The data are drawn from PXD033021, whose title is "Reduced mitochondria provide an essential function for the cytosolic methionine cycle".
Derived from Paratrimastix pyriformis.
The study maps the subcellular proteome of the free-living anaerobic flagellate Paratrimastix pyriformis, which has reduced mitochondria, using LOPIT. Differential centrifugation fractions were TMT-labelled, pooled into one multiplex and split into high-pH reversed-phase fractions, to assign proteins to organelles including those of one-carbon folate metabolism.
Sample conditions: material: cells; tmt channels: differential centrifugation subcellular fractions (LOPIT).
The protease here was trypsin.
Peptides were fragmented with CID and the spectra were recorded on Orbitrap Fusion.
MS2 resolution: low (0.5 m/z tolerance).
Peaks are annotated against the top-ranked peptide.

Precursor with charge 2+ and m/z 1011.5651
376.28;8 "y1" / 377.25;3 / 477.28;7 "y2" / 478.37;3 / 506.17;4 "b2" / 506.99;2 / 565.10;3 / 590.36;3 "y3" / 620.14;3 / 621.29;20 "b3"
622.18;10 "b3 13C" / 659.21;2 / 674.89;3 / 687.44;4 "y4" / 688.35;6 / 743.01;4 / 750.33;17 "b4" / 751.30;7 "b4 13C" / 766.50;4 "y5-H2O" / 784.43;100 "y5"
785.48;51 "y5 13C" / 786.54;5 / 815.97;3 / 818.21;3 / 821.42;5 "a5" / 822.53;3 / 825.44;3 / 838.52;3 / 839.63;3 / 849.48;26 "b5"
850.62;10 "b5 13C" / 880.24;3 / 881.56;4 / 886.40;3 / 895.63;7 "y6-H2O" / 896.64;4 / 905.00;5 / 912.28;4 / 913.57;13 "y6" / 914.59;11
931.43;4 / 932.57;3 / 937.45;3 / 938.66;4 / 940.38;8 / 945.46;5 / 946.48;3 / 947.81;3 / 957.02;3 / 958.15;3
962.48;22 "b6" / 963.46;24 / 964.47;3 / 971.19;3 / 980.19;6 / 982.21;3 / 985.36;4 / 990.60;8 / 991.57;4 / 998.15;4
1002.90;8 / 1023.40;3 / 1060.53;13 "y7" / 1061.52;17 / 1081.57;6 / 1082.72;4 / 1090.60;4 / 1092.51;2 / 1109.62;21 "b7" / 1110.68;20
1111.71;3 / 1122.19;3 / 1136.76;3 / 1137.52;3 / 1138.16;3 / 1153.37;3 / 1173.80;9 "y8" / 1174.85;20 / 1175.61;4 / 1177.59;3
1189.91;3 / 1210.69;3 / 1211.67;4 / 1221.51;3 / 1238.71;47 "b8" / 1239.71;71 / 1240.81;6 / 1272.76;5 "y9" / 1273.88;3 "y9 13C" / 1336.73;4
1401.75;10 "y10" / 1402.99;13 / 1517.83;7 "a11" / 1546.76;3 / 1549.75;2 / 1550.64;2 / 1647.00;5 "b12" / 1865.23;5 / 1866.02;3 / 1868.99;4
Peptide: (+229.16)-FEDEVLFEPPLTK(+229.16)
Probability correct: 0.99
Alternatives: n/a
Mods: a TMT 6/10/11-plex tag on the N-terminus and a TMT 6/10/11-plex tag on K13 | Elemental formula: C90[13C]8H150N16[15N]2O27 | Calculated monoisotopic mass: 2021.1127 Da | Precursor error: +1.5 ppm | Explained intensity: 51% | Bonds covered: 11 of 12 | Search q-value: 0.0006 | Source protein: Cation/H+ exchanger protein 1 (PAPYR_9702, A0ABQ8U7P9) | Position in protein: 60-72 | Protein's organism: Paratrimastix pyriformis | Precursor neutral mass: 2021.116 Da | Order not shown by the fragments: F1-E2